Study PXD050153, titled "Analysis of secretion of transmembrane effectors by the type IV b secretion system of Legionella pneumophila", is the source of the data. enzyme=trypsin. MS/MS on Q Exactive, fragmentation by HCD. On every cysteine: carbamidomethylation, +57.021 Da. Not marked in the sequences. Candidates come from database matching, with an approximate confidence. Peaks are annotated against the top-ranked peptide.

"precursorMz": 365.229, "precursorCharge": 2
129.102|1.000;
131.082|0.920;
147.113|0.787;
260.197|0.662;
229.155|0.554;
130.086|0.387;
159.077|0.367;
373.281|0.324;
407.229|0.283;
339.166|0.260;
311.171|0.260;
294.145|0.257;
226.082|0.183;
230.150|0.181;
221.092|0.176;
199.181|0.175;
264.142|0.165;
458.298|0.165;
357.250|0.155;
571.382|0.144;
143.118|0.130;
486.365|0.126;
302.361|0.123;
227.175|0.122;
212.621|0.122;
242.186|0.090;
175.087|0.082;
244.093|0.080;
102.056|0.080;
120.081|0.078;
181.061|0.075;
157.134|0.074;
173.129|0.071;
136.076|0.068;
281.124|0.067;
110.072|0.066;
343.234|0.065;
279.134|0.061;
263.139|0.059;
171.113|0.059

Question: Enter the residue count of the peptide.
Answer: Its length is 7 residues.

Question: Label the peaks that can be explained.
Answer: y2 229.155 | y3 357.250 | y4 458.298 | y5 571.382 | b2 159.077 | a2 131.082 | internal-LTK 343.234

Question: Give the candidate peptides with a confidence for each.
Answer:
- SALTKPL (confidence 0.95)

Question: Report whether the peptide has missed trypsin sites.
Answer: There are none.

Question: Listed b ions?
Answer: b2.

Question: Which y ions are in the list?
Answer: y2, y3, y4 and y5.